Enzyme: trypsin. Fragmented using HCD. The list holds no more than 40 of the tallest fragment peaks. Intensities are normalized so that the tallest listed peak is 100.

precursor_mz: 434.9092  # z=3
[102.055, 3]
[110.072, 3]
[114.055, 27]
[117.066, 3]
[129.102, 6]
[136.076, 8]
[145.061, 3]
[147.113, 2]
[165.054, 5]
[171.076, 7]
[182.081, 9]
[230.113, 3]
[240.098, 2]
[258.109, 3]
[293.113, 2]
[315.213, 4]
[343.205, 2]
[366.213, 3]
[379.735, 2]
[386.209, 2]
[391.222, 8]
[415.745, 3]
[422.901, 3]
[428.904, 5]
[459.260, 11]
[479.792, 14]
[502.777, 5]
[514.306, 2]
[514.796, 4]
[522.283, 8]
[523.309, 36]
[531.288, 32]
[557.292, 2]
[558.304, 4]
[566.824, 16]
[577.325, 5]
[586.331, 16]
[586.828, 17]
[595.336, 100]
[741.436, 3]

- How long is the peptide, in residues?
  It contains 12 residues.

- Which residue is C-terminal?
  It is lysine (K).

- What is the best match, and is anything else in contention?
  (ac)-AGSSSLEAVRRK
Conf.: 0.99

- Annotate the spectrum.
  102.06 (imm(E)); 114.06 (b_1); 117.07 (internal GS-CO); 129.10 (y_1-H2O); 145.06 (internal GS); 147.11 (y_1); 171.08 (b_2); 230.11 (a_3); 240.10 (b_3-H2O); 258.11 (b_3); 315.21 (y_5 2+); 379.74 (y_6 2+); 428.90 (p-H2O 3+); 479.79 (y_8 2+); 514.31 (y_9-H2O 2+); 514.80 (y_9-NH3 2+); 523.31 (y_9 2+); 566.82 (y_10 2+); 586.33 (y_11-H2O 2+); 586.83 (y_11-NH3 2+); 595.34 (y_11 2+); 741.44 (y_6-NH3)

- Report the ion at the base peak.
  Identity of m/z 595.336: y_11 2+ - the last 11 residues (GSSSLEAVRRK), charge 2+.

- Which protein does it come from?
  Isoform 5 of Tropomyosin alpha-1 chain (TPM1, P09493-5), residues 2 to 13.

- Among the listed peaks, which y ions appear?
  y1, y5, y6, y8, y9, y10 and y11.

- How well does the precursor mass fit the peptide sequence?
  The theoretical value, m/z 434.9090, yields a relative error of +0.5 ppm.